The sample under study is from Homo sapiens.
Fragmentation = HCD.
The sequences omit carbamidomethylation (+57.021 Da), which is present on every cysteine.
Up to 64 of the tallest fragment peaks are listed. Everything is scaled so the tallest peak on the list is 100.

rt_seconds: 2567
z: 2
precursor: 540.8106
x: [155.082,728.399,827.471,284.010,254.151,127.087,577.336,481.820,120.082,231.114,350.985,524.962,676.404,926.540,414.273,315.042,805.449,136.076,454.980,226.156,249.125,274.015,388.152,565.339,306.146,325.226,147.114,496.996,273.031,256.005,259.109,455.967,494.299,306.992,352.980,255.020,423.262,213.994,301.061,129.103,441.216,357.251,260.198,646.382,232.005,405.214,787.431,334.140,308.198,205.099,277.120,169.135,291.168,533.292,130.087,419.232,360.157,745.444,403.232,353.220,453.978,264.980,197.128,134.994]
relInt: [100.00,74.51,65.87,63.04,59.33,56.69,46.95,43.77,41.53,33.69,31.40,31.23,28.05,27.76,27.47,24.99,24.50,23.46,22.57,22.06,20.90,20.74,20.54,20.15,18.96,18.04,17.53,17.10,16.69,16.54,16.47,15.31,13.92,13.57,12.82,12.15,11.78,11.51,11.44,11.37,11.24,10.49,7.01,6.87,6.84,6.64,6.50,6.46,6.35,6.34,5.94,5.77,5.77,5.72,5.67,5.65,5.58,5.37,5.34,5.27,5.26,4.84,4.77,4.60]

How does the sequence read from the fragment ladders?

In neutral form, the 2+ precursor at m/z 540.8106 has a mass of 1079.607 Da.

With water plus a proton (19.018) as the starting point, the y ladder from the C-terminus reads:
y1 147.114: +128.096 = K
y2 260.198: +113.084 = L/I
y3 423.262: +163.064 = Y
y4 494.299: +71.037 = A
y5 565.339: +71.040 = A
y6 728.399: +163.060 = Y
y7 827.471: +99.072 = V
y8 926.540: +99.069 = V
Remainder from the last y ion to MH+: 154.07 = a gap, perhaps G + P

With a proton (1.007) as the starting point, the b ladder from the N-terminus reads:
b2 155.082: +154.075 = a gap, perhaps G + P
b3 254.151: +99.069 = V
b4 353.220: +99.069 = V

That gives <gap 154.075>VVYAAYLK; these steps do not settle the rest. Read L as L or I.

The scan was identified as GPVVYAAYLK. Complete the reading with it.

GP accounts for the 154.075 gap (calc. 154.074).
The peptide's calculated mass is 1079.602 Da.

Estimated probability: 0.99
Fragment assignments:
* 127.087 = a2+
* 129.103 = y1-H2O+
* 130.087 = y1-NH3+
* 136.076 = immonium Y
* 147.114 = y1+
* 155.082 = b2+
* 226.156 = a3+
* 254.151 = b3+
* 260.198 = y2+
* 306.146 = int YAA
* 325.226 = a4+
* 353.220 = b4+
* 405.214 = int VYAA
* 419.232 = int AAYL
* 423.262 = y3+
* 494.299 = y4+
* 565.339 = y5+
* 728.399 = y6+
* 827.471 = y7+
* 926.540 = y8+